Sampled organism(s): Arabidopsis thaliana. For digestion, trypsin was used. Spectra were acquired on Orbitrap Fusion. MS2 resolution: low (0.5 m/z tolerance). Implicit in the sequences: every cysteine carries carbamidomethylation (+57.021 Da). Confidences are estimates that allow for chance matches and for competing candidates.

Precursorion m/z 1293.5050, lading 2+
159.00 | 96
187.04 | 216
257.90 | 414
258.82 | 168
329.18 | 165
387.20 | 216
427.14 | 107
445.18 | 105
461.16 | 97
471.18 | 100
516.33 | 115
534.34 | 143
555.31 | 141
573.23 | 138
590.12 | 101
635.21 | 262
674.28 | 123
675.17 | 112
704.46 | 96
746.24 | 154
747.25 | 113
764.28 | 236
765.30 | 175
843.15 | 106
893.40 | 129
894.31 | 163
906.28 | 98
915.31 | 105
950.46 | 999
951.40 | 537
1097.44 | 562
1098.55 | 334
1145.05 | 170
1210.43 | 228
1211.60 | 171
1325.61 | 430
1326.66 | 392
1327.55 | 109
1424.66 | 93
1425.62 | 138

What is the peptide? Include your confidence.
DAAADEEDDDDVDLFGEETEEEK
Est. probability: 99%

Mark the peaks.
a(2) = 159.00; b(2) = 187.04; b(4) = 329.18; y(3)-18 = 387.20; b(5)-17 = 427.14; y(4) = 534.34; b(6)-18 = 555.31; b(6) = 573.23; y(5) = 635.21; a(7) = 674.28; y(6)-18 = 746.24; y(6) = 764.28; y(7) = 893.40; b(9)-17 = 915.31; y(8) = 950.46; y(8)+i = 951.40; y(9) = 1097.44; y(9)+i = 1098.55; y(10) = 1210.43; y(10)+i = 1211.60; y(11) = 1325.61; y(11)+i = 1326.66; y(12) = 1424.66